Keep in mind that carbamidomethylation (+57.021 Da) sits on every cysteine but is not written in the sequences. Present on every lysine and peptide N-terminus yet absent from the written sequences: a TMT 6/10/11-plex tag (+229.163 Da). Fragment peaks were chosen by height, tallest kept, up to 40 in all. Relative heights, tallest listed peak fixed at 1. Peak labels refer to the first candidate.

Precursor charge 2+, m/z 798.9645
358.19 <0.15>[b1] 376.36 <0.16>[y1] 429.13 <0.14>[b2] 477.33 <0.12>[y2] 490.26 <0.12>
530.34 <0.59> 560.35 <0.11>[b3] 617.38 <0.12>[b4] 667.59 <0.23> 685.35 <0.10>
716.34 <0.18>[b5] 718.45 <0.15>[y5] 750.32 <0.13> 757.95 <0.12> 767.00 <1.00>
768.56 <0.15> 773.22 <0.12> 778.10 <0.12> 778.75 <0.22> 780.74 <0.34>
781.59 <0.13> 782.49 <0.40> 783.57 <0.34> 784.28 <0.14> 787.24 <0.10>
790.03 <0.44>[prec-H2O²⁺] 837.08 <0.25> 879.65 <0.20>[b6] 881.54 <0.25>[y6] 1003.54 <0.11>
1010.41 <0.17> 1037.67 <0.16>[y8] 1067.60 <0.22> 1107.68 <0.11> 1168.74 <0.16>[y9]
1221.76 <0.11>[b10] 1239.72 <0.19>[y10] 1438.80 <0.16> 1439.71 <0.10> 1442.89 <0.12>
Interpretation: QAMGVYGALTK (0.99)
Mods: only the fixed ones; Chemical formula: C66[13C]8H123N15[15N]2O19S; Theoretical neutral mass: 1595.9111 Da; Observed mass: 1595.914 Da; Order not fixed by the main ion series: G7-L9

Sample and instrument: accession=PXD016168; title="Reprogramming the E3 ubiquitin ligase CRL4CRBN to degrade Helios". The sample was taken from Homo sapiens. Urea lysis, reduction/alkylation, methanol/chloroform precipitation, LysC/trypsin digestion, TMT 11-plex labelling, high-pH reversed-phase fractionation into 24 pooled fractions; nanoLC 190 min gradient on Orbitrap Fusion Lumos. The sample: run type: fraction series; strain: Jurkat; material: cells; health: T-cell acute lymphoblastic leukemia cell line; time: 4 hours; tmt channels: vehicle (DMSO) x3, ALV1 1 µM, ALV2 1 µM; fraction: 24. Cleavage enzyme: trypsin. Spectra were acquired by CID fragmentation; the instrument was Orbitrap Fusion Lumos. MS2 resolution: low (0.5 m/z tolerance).